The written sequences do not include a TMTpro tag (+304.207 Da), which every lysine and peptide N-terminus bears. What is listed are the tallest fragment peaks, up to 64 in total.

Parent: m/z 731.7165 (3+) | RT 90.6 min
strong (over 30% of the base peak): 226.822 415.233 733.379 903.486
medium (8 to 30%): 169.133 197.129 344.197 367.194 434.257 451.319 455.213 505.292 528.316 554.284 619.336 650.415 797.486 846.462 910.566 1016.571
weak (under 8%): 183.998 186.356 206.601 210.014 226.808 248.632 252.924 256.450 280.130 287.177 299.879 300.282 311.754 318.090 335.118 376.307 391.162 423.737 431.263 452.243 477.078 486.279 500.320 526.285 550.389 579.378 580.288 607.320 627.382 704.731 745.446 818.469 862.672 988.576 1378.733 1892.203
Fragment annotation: 318.090 -> y3-NH3 | 335.118 -> y3 | 344.197 -> int. PVF | 415.233 -> int. PVFA | 431.263 -> int. VFAI | 434.257 -> b1 | 505.292 -> b2 | 528.316 -> int. PVFAI | 619.336 -> b3 | 627.382 -> int. PVFAIV | 733.379 -> b4 | 818.469 -> a5 | 846.462 -> b5 | 903.486 -> b6 | 988.576 -> a7 | 1016.571 -> b7
Possible sequences:
1) EANNLGIPVFAIVDTNSD | very likely, 90%
Formula: C90[13C]7H154N22[15N]2O33
Precursor mass error: -0.4 ppm
Intensity explained: 44%
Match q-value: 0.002
Termini: one end was not made by the enzyme
Order not fixed by the main ion series: P8-T15, N16-D18

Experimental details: The protein sample was treated with trypsin for digestion. The peptides were measured on Orbitrap Fusion Lumos.